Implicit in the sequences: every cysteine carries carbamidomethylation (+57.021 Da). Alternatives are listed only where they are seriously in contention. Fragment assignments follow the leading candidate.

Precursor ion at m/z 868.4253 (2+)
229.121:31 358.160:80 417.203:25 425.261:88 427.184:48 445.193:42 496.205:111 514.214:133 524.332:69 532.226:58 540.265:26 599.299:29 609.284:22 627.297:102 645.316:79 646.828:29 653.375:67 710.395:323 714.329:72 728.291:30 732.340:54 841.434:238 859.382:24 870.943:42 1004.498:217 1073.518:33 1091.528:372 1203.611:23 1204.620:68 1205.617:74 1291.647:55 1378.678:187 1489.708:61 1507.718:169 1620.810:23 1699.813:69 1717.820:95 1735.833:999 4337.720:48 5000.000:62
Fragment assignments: {"y3 +LHR": 425.261, "y4 +V": 524.332, "y5 +E": 653.375, "y6 +G": 710.395, "y7 +M": 841.434, "y8 +Y": 1004.498, "y9 +S": 1091.528, "y10 +L": 1204.620, "y11 +S": 1291.647, "y12 +S": 1378.678, "y13 +E": 1507.718, "y14 +I": 1620.810, "b2 +DI": 229.121, "b3 +E": 358.160, "b4 +S": 445.193, "b5 +S": 532.226, "b6 +L": 645.316, "b7 +S": 732.340, "y9-H2O": 1073.518, "y13-H2O": 1489.708, "b4-H2O": 427.184, "b5-H2O": 514.214, "b6-H2O": 627.297, "b7-H2O": 714.329, "prec": 1735.833, "y10 13C": 1205.617}
Putative peptide: DIESSLSYMGEVLHR
Conf.: confident, 99%
Other contenders: none in contention
Monoisotopic mass: 1734.8247 Da | Precursor mass error: +6.5 ppm | Share of listed intensity explained: 86% | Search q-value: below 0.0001

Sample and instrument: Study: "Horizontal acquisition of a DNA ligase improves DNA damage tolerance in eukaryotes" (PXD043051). Taxonomy: Adineta vaga. Sample details: material: whole animal soluble protein extract. Digested with trypsin. Instrument for these spectra: timsTOF Pro.